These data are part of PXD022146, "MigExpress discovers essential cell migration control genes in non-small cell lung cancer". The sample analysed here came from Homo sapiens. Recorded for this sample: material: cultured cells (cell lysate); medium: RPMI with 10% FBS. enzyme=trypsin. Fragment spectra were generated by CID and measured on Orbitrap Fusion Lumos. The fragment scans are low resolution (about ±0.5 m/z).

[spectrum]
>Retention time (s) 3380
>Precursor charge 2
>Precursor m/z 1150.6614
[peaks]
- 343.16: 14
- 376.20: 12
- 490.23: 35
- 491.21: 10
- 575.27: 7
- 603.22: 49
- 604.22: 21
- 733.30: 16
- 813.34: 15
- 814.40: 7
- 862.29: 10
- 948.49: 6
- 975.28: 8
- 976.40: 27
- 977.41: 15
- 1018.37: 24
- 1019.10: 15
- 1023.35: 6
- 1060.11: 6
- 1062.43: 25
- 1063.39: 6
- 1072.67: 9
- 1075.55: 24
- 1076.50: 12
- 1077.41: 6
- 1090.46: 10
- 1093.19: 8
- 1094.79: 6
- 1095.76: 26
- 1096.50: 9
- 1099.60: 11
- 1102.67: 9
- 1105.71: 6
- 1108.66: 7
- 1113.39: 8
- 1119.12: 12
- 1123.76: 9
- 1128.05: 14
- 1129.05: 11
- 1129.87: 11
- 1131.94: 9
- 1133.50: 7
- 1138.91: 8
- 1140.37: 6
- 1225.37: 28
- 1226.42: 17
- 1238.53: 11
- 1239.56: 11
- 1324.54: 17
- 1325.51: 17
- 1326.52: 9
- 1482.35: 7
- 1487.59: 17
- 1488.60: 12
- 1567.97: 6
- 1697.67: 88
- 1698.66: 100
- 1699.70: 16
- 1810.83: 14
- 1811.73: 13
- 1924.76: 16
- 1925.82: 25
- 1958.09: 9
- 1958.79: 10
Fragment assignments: 343.16 is b1, 376.20 is y1, 490.23 is b2, 575.27 is a3, 603.22 is b3, 604.22 is b3 iso1, 733.30 is y4, 813.34 is b5, 814.40 is b5 iso1, 862.29 is y5, 948.49 is a6, 975.28 is y6, 976.40 is b6, 977.41 is b6 iso1, 1062.43 is y7, 1063.39 is y7 iso1, 1075.55 is b7, 1076.50 is b7 iso1, 1225.37 is y8, 1226.42 is y8 iso1, 1238.53 is b8, 1324.54 is y9, 1325.51 is y9 iso1, 1487.59 is y10, 1488.60 is y10 iso1, 1697.67 is y12, 1698.66 is y12 iso1, 1810.83 is y13, 1811.73 is y13 iso1, 1924.76 is b14
Peptide: [TMT6plex]-LFLPLYVYSLENQDK[TMT6plex], high, 90%
Monoisotopic mass: 2299.2870 Da | Precursor mass error: +9.2 ppm | Backbone bonds with an ion: 11 of 14 | Protein's organism: Homo sapiens | Precursor neutral mass: 2299.308 Da